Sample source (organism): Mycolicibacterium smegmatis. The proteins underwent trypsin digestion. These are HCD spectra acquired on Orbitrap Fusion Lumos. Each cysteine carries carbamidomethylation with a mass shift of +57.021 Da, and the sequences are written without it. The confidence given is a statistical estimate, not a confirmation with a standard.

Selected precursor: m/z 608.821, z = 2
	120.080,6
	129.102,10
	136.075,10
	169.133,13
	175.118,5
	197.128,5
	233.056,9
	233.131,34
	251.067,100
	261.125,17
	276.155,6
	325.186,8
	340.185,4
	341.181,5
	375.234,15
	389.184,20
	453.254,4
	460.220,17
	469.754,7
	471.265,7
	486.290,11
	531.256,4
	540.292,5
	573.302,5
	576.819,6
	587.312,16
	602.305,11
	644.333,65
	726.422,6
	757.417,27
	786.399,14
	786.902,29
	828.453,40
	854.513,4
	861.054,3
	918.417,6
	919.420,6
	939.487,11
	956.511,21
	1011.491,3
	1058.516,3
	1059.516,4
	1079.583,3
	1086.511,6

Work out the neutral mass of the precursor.
1215.627 Da, obtained as 2 × (m/z − 1.00728).

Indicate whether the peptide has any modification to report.
Yes, oxidation on M1.

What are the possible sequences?
- M(ox)LQALGPDLSR 99%

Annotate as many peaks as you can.
y1 175.118, b2-CH4SO 197.128, a2 233.131, b2 261.125, b3-CH4SO 325.186, y3 375.234, b3 389.184, b4 460.220, y9-H2O 2+ 469.754, b5 573.302, precursor-CH4SO 2+ 576.819, y5 587.312, y6 644.333, y7 757.417, y8 828.453, y9-NH3 939.487, y9 956.511

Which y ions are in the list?
y1, y3, y5, y6, y7, y8 and y9.

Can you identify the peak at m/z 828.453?
That's y8 at m/z 828.453, in other words the last 8 residues (ALGPDLSR), charge 1+.

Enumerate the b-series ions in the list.
b2, b3, b4 and b5.